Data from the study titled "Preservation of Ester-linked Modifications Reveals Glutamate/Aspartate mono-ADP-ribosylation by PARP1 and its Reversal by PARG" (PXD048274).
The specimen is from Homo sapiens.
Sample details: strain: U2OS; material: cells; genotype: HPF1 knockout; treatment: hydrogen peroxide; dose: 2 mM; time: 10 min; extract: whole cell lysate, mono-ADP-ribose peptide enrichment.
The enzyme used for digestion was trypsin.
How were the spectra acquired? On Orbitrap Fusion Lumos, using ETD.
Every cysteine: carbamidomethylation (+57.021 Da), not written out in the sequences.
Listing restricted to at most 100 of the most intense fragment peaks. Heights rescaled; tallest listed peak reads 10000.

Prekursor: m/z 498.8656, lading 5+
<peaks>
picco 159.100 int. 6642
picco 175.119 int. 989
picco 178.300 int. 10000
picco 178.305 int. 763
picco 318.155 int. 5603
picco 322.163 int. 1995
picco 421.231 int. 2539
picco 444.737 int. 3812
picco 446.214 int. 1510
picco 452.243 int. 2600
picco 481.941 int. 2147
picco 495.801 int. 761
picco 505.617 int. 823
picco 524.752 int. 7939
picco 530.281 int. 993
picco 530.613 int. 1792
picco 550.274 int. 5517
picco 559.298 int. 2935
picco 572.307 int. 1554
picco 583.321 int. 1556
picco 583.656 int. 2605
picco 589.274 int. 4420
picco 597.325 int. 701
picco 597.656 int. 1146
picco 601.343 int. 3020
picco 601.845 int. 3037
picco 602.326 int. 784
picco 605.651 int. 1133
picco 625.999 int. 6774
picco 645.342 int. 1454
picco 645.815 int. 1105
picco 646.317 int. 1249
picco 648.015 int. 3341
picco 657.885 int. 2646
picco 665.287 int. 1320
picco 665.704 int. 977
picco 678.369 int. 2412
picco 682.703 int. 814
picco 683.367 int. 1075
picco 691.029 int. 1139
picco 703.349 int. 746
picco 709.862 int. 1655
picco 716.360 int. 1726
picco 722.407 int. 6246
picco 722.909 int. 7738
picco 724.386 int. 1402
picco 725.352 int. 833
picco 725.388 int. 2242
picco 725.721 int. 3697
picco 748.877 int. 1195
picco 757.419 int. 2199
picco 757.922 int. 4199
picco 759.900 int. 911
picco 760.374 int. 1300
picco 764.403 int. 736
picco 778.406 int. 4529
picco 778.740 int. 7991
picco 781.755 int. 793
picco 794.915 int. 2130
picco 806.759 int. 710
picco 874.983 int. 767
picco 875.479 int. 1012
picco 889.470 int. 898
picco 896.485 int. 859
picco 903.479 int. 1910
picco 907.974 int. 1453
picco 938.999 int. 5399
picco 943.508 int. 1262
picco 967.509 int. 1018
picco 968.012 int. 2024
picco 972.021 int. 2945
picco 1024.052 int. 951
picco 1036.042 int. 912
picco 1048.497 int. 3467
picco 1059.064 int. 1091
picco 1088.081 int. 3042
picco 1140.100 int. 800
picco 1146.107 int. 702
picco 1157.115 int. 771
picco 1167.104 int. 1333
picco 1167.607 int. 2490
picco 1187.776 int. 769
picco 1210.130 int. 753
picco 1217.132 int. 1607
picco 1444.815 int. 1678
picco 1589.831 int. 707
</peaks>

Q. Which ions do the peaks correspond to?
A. 175.119 (y1 +R), 159.100 (z1 +R), 322.163 (z2 +Y), 421.231 (z3 +V), 550.274 (z4 +E), 678.369 (z5 +K), 903.479 (z7 +QP), 452.243 (z7++), 601.343 (z10++ +KVA), 657.885 (z11++ +I), 722.407 (z12++ +E), 481.941 (z12+++), 625.999 (z16+++), 682.703 (z18+++ +IG), 725.388 (z19+++ +Q), 318.155 (c2 +YH), 446.214 (c3 +Q), 559.298 (c4 +I), 703.349 (c6 +GS), 760.374 (c7 +G), 444.737 (c8++ +K), 1048.497 (c9 +C), 524.752 (c9++), 589.274 (c10++ +E), 645.815 (c11++ +I), 709.862 (c12++ +K), 794.915 (c14++ +VA), 530.281 (c14+++), 648.015 (c17+++ +QPK), 1036.042 (c18++ +E), 691.029 (c18+++), 1167.104 (c20++ +VY), 778.406 (c20+++), 1444.815 (z12+H), 530.613 (c14+++ isotope), 601.845 (z10++ isotope), 646.317 (c11++ isotope), 722.909 (z12++ isotope), 725.721 (z19+++ isotope), 778.740 (c20+++ isotope), 1167.607 (c20++ isotope)

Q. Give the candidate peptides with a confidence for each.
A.
1. YHQIGSGKCEIKVAQPKEVYR [near certain, 99%]

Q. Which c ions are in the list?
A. c2, c3, c4, c6, c7, c8, c9, c10, c11, c12, c14, c17, c18 and c20.